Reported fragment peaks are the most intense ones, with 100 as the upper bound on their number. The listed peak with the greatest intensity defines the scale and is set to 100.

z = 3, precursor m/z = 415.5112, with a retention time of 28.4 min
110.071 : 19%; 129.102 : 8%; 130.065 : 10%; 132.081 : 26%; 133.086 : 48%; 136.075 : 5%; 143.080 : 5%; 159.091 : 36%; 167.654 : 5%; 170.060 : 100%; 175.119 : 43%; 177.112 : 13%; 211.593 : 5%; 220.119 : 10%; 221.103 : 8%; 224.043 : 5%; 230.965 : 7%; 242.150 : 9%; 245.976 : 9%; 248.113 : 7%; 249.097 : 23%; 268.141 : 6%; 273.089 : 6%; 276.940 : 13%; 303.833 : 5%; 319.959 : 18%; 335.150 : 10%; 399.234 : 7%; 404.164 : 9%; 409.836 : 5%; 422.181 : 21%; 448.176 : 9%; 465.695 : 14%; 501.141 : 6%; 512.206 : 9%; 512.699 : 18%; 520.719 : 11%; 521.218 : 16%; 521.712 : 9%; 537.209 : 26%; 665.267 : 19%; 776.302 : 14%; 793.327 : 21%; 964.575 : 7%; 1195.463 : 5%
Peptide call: WQHQQDSC[Carbamidomethyl]R
Chance of being right: 99%
PTMs: carbamidomethylation on C8 | Calculated mass: 1243.5153 Da | Precursor mass error: -2.8 ppm | Explained intensity: 36% | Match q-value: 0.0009 | Residues the ladder does not order: W1-Q2
Identified fragments: 175.119 (y1), 335.150 (y2), 422.181 (y3), 211.593 (y3++), 537.209 (y4), 665.267 (y5), 793.327 (y6), 465.695 (y7++), 776.302 (y6-NH3), 520.719 (y8-H2O++), 409.836 (prec-NH3+++), 110.071 (immonium H), 159.091 (immonium W)

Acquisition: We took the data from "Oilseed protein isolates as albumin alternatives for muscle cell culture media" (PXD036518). Alkaline extraction (pH 12.5), acid precipitation (pH 4.5), resolubilization at pH 7.2, 3 kDa ultrafiltration; DTT/IAA, S-trap trypsin digestion; nanoLC C18 100-min gradient, Orbitrap Exploris 480 DDA. The sample: organism: Glycine max; material: soybean protein isolate; extract: alkaline extraction, acid precipitation, soluble at pH 7.2, ultrafiltration 3 kDa. Digestion of the proteins employed trypsin. For these measurements the instrument was Orbitrap Exploris 480 and fragmentation was done by HCD.